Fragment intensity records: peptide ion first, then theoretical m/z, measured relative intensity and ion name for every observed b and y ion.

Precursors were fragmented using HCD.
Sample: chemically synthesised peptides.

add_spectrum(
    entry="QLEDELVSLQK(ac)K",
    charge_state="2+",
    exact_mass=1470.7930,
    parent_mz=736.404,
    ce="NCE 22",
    peaks=[(1343.742,3,"y11"),(1325.695,4,"b11"),(1230.658,29,"y10"),(1155.589,2,"b10"),(1101.615,17,"y9"),(1027.531,2,"b9"),(986.588,10,"y8"),(914.447,3,"b8"),(857.545,23,"y7"),(827.415,17,"b7"),(744.461,49,"y6"),(728.346,11,"b6"),(645.393,100,"y5"),(615.832,3,"y10 2+"),(615.262,6,"b5"),(558.361,13,"y4"),(551.311,1,"y9 2+"),(486.219,4,"b4"),(445.277,18,"y3"),(371.193,6,"b3"),(317.218,12,"y2"),(242.150,15,"b2"),(147.113,9,"y1")]
)

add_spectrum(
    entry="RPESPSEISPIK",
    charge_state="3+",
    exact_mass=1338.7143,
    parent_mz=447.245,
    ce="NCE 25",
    peaks=[(896.447,3,"b8"),(870.493,5,"y8"),(783.363,52,"b7"),(773.440,34,"y7"),(686.408,44,"y6"),(654.321,28,"b6"),(567.289,2,"b5"),(557.366,67,"y5"),(492.243,5,"b9 2+"),(479.266,2,"y9 2+"),(470.236,100,"b4"),(448.727,4,"b8 2+"),(444.282,84,"y4"),(435.750,29,"y8 2+"),(392.185,6,"b7 2+"),(383.204,14,"b3"),(357.250,42,"y3"),(327.664,6,"b6 2+"),(284.148,8,"b5 2+"),(279.186,9,"y5 2+"),(260.197,5,"y2"),(254.161,11,"b2"),(235.622,2,"b4 2+"),(222.644,4,"y4 2+"),(147.113,23,"y1")]
)

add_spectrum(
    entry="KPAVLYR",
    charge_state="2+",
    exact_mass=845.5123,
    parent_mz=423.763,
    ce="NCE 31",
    peaks=[(718.425,100,"y6"),(621.372,41,"y5"),(550.335,22,"y4"),(451.266,11,"y3"),(359.716,25,"y6 2+"),(338.182,4,"y2"),(226.155,4,"b2"),(175.119,16,"y1")]
)

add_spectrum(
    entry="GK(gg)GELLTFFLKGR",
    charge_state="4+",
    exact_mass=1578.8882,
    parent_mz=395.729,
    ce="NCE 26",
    peaks=[(981.588,2,"y8"),(868.504,18,"y7"),(767.456,19,"y6"),(712.399,2,"b6"),(640.872,11,"y11 2+"),(620.388,39,"y5"),(612.361,2,"y10 2+"),(599.315,18,"b5"),(554.295,2,"b9 2+"),(547.840,41,"y9 2+"),(508.296,2,"y12 3+"),(491.298,81,"y8 2+"),(486.231,17,"b4"),(473.319,21,"y4"),(434.756,100,"y7 2+"),(384.232,28,"y6 2+"),(365.562,1,"y9 3+"),(360.235,14,"y3"),(357.188,4,"b3"),(327.868,3,"y8 3+"),(310.698,14,"y5 2+"),(300.167,13,"b2"),(290.173,2,"y7 3+"),(243.619,5,"b4 2+"),(237.163,1,"y4 2+"),(232.140,6,"y2"),(175.119,1,"y1")]
)

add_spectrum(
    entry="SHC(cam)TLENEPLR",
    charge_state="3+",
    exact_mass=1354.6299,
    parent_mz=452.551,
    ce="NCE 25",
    peaks=[(971.389,2,"b8"),(842.346,13,"b7"),(757.384,15,"y6"),(728.303,21,"b6"),(628.341,47,"y5"),(599.261,25,"b5"),(514.298,17,"y4"),(486.177,43,"b4"),(421.677,2,"b7 2+"),(385.256,100,"y3"),(385.129,7,"b3"),(364.655,4,"b6 2+"),(314.674,4,"y5 2+"),(300.134,3,"b5 2+"),(288.203,10,"y2"),(243.592,1,"b4 2+"),(225.098,10,"b2"),(193.132,13,"y3 2+"),(175.119,14,"y1")]
)

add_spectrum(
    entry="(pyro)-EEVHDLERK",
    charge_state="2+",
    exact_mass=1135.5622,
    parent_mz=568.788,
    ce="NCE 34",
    peaks=[(990.464,1,"b8"),(834.363,4,"b7"),(797.426,13,"y6"),(705.320,4,"b6"),(660.367,50,"y5"),(592.236,24,"b5"),(545.341,31,"y4"),(495.736,15,"b8 2+"),(477.209,24,"b4"),(448.751,20,"y7 2+"),(432.257,10,"y3"),(399.217,100,"y6 2+"),(340.150,1,"b3"),(303.214,15,"y2"),(241.082,4,"b2"),(147.113,4,"y1")]
)

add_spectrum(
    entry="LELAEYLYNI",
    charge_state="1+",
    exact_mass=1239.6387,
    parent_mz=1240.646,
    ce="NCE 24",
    peaks=[(1127.562,2,"y9"),(1109.551,39,"b9"),(998.519,6,"y8"),(995.508,82,"b8"),(885.435,5,"y7"),(832.445,100,"b7"),(719.361,85,"b6"),(685.356,19,"y5"),(556.298,10,"b5"),(522.292,4,"y4"),(427.255,4,"b4"),(409.208,3,"y3"),(356.218,3,"b3"),(246.145,2,"y2"),(243.134,1,"b2")]
)

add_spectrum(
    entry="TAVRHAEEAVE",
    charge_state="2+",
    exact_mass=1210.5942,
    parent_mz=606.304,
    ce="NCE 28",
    peaks=[(1064.548,2,"b10"),(965.480,8,"b9"),(894.443,2,"b8"),(765.400,2,"b7"),(636.358,2,"b6"),(565.320,1,"b5"),(532.778,22,"b10 2+"),(483.244,100,"b9 2+"),(447.725,22,"b8 2+"),(428.262,1,"b4"),(383.204,4,"b7 2+"),(247.129,8,"y2"),(173.092,1,"b2"),(148.060,5,"y1")]
)

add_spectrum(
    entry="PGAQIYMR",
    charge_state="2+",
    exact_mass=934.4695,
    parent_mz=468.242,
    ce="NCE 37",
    peaks=[(838.424,100,"y7"),(781.403,26,"y6"),(710.365,19,"y5"),(582.307,18,"y4"),(469.223,22,"y3"),(354.177,15,"b4"),(306.159,4,"y2"),(226.119,13,"b3"),(175.119,46,"y1"),(155.081,40,"b2")]
)